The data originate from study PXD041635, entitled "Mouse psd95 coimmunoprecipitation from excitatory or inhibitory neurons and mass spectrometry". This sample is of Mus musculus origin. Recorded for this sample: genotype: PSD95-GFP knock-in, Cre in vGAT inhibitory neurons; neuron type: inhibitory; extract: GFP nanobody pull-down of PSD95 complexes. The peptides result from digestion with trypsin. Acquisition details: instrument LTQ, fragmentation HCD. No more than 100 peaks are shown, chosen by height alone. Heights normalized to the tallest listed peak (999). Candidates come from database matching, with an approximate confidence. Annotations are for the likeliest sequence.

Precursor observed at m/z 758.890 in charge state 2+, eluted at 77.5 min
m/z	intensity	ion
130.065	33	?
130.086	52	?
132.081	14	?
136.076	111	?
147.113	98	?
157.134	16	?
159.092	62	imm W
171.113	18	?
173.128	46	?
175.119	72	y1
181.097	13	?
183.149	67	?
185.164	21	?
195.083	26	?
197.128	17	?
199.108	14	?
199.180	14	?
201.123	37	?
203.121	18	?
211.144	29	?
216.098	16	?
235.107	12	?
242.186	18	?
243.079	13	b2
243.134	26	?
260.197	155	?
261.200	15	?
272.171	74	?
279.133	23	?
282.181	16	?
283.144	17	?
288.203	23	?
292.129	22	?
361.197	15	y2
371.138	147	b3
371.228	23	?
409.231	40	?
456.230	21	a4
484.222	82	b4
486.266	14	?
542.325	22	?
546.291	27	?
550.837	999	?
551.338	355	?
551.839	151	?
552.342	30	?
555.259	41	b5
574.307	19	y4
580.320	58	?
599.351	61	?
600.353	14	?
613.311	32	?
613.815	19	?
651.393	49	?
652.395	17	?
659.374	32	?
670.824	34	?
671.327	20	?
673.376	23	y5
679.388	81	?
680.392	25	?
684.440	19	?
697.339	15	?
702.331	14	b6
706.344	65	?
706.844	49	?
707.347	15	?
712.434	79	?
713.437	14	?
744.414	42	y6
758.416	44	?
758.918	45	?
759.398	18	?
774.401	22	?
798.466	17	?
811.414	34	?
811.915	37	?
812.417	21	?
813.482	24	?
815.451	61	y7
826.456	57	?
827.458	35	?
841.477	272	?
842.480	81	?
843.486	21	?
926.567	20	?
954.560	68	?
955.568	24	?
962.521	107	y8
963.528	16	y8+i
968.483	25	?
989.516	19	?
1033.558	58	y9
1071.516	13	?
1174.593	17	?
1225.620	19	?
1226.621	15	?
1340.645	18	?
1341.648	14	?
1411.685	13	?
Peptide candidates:
  [Gln->pyro-Glu]-QMQLAFAAVNVWR - 99%
Modifications: cyclisation to pyroglutamate on the N-terminus | Calculated mass: 1515.7657 Da | Explained intensity: 15% | Cleavages seen: 10 of 12 | Taxon: Mus musculus | Order not fixed by the main ion series: Q1-M2, N10-V11